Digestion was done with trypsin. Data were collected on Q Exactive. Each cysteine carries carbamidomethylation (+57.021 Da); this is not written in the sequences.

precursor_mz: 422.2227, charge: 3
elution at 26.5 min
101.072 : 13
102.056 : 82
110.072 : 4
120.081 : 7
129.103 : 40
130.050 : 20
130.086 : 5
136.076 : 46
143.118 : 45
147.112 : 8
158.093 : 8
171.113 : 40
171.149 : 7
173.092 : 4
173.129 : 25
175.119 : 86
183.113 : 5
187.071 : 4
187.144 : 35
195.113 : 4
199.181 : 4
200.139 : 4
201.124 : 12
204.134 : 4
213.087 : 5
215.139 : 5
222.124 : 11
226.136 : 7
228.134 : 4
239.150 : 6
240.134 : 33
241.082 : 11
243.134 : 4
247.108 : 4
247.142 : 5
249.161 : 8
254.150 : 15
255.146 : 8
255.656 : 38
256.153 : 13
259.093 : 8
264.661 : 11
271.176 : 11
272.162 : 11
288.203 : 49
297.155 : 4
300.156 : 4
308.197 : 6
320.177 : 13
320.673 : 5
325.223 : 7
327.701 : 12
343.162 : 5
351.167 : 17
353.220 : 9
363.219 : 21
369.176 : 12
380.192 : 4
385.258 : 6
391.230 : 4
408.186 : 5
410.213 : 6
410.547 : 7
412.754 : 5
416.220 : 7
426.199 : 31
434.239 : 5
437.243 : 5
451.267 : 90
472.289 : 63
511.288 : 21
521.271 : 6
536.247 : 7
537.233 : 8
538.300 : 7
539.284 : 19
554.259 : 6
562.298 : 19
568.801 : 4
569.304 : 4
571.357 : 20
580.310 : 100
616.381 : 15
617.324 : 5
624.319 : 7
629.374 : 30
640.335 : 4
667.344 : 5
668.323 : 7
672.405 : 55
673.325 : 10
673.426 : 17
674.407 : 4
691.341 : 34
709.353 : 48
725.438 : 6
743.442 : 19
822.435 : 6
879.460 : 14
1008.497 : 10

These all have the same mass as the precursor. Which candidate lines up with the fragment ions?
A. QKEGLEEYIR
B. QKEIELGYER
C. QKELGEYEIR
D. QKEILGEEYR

Pick A, QKEGLEEYIR. Ion matches (b and y): 10 for A, 4 for B, 7 for C and 4 for D.

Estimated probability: 99%
Peak assignments: 101.072 = a1+ | 102.056 = Imm-E | 120.081 = b2-H2O++ | 136.076 = Imm-Y | 143.118 = internal-GL-CO | 158.093 = y1-NH3+ | 171.113 = internal-GL | 175.119 = y1+ | 187.071 = internal-EG | 215.139 = internal-LE-CO | 226.136 = y3++ | 239.150 = b2-H2O+ | 240.134 = b2-NH3+ | 241.082 = internal-EE-H2O | 243.134 = internal-LE | 259.093 = internal-EE | 271.176 = y2-NH3+ | 288.203 = y2+ | 300.156 = internal-EGL | 369.176 = b3-NH3+ | 416.220 = prec-H2O+++ | 426.199 = b4-NH3+ | 434.239 = y3-NH3+ | 451.267 = y3+ | 538.300 = b5-H2O+ | 539.284 = b5-NH3+ | 562.298 = y4-H2O+ | 568.801 = y9++ | 569.304 = y9++ iso1 | 580.310 = y4+ | 667.344 = b6-H2O+ | 668.323 = b6-NH3+ | 691.341 = y5-H2O+ | 709.353 = y5+ | 822.435 = y6+ | 879.460 = y7+ | 1008.497 = y8+